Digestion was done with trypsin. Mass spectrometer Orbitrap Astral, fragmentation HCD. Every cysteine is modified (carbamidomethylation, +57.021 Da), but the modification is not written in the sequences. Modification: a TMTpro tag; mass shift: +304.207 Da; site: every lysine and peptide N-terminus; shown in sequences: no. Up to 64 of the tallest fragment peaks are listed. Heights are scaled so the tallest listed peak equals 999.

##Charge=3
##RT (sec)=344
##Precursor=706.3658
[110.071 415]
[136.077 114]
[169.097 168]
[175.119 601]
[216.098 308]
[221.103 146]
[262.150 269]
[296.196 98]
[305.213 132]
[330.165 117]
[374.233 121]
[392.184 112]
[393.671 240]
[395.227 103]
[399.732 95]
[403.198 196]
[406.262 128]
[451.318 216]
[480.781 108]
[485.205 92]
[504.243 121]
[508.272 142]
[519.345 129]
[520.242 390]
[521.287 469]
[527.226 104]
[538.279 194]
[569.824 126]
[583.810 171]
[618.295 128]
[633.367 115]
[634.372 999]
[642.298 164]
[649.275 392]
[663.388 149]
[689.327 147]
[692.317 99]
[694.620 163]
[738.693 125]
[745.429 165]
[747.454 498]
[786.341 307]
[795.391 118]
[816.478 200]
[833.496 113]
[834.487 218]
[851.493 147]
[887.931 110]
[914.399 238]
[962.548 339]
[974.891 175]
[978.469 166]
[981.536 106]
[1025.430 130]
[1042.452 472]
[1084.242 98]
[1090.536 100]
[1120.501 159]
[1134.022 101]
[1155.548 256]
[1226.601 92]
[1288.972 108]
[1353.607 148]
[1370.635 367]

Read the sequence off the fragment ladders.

The precursor's neutral mass is 2116.076 Da, given m/z 706.3658 and charge 3+.

Take water plus a proton (19.018) as the start and read the y series from the C-terminus:
y1 175.119: +156.101 = R
y2 262.150: +87.031 = S
y4 520.242: +258.092 = perhaps E + E
y5 649.275: +129.033 = E
y6 786.341: +137.066 = H
y7 914.399: +128.058 = Q
y8 1042.452: +128.053 = Q
y9 1155.548: +113.096 = L/I
y11 1370.635: +215.087 = maybe N + T, or Q + S; order not shown
Gap between the last y ion and the whole peptide (MH+): 746.45 = a stretch of undetermined residues

Starting from a proton (1.007), the b series reads from the N-terminus:
b2 521.287: +520.280 = maybe D + T, or E + S, after taking off the terminal +304.21; order not shown
b3 634.372: +113.085 = L/I
b4 747.454: +113.082 = L/I
b5 834.487: +87.033 = S
b6 962.548: +128.061 = Q

Partial sequence: <gap 520.280>LLSQLQQHE<gap 258.092>SR. L stands for leucine or isoleucine, which have the same mass.

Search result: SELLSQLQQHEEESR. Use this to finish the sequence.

[+304.2071]-SE accounts for the 520.280 gap (calc. 520.282).
EE accounts for the 258.092 gap (calc. 258.085).
Calculated mass 2116.072 Da; observed 2116.076 Da.

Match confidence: confident, 99%
Ion assignments:
110.071  imm(H)
175.119  y1
216.098  int. SQ
262.150  y2
305.213  whole tag
393.671  y6++
520.242  y4
521.287  b2
634.372  b3
642.298  y10++
649.275  y5
747.454  b4
786.341  y6
816.478  b5-H2O
834.487  b5
914.399  y7
962.548  b6
1025.430  y8-NH3
1042.452  y8
1155.548  y9
1353.607  y11-NH3
1370.635  y11